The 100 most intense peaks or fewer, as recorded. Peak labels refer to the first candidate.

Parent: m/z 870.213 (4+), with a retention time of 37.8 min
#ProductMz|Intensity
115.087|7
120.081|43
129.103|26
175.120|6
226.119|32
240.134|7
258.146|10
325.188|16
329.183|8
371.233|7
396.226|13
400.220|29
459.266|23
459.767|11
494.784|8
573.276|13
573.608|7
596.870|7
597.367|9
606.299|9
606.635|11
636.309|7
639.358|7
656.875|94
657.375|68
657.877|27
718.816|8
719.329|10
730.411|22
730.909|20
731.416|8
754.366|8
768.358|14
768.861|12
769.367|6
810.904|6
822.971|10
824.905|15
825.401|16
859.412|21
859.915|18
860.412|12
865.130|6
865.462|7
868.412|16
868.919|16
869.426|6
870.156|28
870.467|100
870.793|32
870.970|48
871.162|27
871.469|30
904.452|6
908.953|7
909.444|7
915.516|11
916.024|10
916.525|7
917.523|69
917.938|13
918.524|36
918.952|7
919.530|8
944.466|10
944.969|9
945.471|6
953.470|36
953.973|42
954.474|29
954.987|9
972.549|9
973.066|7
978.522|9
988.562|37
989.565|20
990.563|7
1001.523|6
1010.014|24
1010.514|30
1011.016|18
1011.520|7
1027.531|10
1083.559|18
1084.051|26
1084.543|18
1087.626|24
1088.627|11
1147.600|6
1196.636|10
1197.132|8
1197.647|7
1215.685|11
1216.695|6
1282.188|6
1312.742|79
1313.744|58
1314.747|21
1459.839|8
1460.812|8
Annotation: y(1) +R 175.120; y(7) 917.523; y(7) 2+ 459.266; y(8) +A 988.562; y(8) 2+ 494.784; y(9) +V 1087.626; y(10) +Q 1215.685; y(11) +P 1312.742; y(11) 2+ 656.875; y(12) 2+ +F 730.411; y(16) 2+ 915.516; b(2) +KE 258.146; b(3) +A 329.183; b(4) +A 400.220; b(12) 2+ 718.816; b(13) 2+ +V 768.358; b(14) 2+ +I 824.905; b(15) 2+ +S 868.412; b(16) 2+ +V 917.938; b(17) 2+ +A 953.470; b(18) 2+ +L 1010.014; b(19) 2+ +F 1083.559; b(2)-H2O 240.134; b(15)-H2O 2+ 859.412; b(16)-H2O 2+ 908.953; b(17)-H2O 2+ 944.466; int(PQ) 226.119; int(PQV) 325.188; int(LKE) 371.233; int(PQVA) 396.226; imm F 120.081; y(7) 2+ M+1 459.767; y(11) 2+ M+1 657.375; y(11) 2+ M+2 657.877; y(12) 2+ M+1 730.909; y(12) 2+ M+2 731.416; b(13) 2+ M+1 768.861; b(13) 2+ M+2 769.367; b(14) 2+ M+1 825.401; b(15)-H2O 2+ M+1 859.915; b(15)-H2O 2+ M+2 860.412; b(15) 2+ M+1 868.919; b(15) 2+ M+2 869.426; y(16) 2+ M+1 916.024; y(16) 2+ M+2 916.525; y(7) M+1 918.524; y(7) M+2 919.530; b(17)-H2O 2+ M+1 944.969; b(17)-H2O 2+ M+2 945.471; b(17) 2+ M+1 953.973; b(17) 2+ M+2 954.474; y(8) M+1 989.565; y(8) M+2 990.563; b(18) 2+ M+1 1010.514; b(18) 2+ M+2 1011.016; b(18) 2+ M+3 1011.520; b(19) 2+ M+1 1084.051; b(19) 2+ M+2 1084.543; y(9) M+1 1088.627; y(10) M+1 1216.695; y(11) M+1 1313.744; y(11) M+2 1314.747
ID: KEAAPYM(+15.99)QKEEDVISVALFPQVAPQFLKER - low; alternatively KEAAPYM(+15.99)QKEEDVLSVALFPQVAPQFLKER - low
Leucine and isoleucine cannot be told apart here.
Neutral mass: 3476.823 Da

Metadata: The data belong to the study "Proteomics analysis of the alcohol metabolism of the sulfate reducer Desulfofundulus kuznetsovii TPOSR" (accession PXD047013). Derived from Desulfofundulus sp. TPOSR. Sample details: strain: TPOSR (DSM 110707); genome: GCF_011393055.1; material: cells; treatment: lactate (20 mM) as electron donor; time: mid-exponential phase. Proteins were subjected to digestion with trypsin. Mass spectrometer: Orbitrap Exploris 480. Fragmentation method: HCD.